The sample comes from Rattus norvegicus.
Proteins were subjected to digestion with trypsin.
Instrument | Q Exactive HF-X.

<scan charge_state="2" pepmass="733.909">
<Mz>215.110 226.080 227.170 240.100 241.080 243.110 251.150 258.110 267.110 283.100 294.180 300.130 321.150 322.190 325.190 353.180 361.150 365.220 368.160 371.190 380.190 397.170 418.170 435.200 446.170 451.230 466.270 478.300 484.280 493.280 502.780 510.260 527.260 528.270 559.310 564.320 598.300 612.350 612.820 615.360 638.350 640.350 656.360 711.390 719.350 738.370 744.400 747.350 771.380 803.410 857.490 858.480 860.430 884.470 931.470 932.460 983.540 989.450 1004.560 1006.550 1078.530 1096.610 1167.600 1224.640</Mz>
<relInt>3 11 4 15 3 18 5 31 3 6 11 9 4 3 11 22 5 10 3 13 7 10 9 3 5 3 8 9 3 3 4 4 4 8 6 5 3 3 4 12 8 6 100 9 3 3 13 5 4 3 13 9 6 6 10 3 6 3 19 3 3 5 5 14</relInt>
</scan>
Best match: EQILVLDPPSDLK
Confidence: confident
Calculated mass: 1465.8028 Da; Taxon: Rattus norvegicus; Order not fixed by the main ion series: E1-Q2, P9-K13
Assigned peaks:
b2-H2O	240.100
b2-NH3	241.080
b2	258.110
b3-H2O	353.180
b3	371.190
int(DPPS)	397.170
b4-H2O	466.270
b4	484.280
y5	559.310
y6-H2O	638.350
y6	656.360
y7	771.380
y8	884.470
y9	983.540
y10	1096.610